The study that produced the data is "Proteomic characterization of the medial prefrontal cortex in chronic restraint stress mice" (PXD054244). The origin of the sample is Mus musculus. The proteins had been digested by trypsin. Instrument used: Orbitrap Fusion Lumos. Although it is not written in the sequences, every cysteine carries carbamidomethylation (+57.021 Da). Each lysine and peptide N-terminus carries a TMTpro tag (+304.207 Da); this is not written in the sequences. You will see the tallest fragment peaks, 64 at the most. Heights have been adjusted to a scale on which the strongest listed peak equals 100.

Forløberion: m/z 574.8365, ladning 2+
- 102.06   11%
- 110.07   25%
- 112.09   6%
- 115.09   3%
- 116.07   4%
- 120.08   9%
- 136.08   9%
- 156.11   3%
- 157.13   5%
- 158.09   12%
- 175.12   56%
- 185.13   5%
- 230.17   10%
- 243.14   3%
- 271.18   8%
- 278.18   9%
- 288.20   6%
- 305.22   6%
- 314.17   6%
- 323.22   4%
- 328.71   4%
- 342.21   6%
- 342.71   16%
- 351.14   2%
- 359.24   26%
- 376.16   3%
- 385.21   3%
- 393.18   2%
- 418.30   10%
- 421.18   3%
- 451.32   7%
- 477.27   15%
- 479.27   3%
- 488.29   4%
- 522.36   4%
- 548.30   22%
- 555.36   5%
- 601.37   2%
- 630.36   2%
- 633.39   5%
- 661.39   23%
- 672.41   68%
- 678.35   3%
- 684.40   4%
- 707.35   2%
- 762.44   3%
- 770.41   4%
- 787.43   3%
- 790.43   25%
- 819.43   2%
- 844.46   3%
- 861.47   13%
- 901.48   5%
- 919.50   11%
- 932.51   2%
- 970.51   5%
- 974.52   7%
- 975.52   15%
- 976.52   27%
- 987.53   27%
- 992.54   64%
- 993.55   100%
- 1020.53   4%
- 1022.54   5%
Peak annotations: Imm-E (102.06), Imm-R-NH3 (112.09), y1-NH3 (158.09), y1 (175.12), y2-NH3 (271.18), y2 (288.20), cleaved tag (305.22), int. ALE (314.17), y3-NH3 (342.21), y3 (359.24), int. ALEA (385.21), b2 (477.27), y4 (488.29), b3 (548.30), y5 (601.37), a4 (633.39), b4 (661.39), y6 (672.41), a5 (762.44), y7-NH3 (770.41), y7 (787.43), b5 (790.43), b6 (861.47)
Assignment: GDALEALR (prob. 0.99)
Calculated mass: 1147.6522 Da | Share of listed intensity explained: 43% | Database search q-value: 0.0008 | Species: Mus musculus | Observed mass: 1147.658 Da | Order taken from the database: none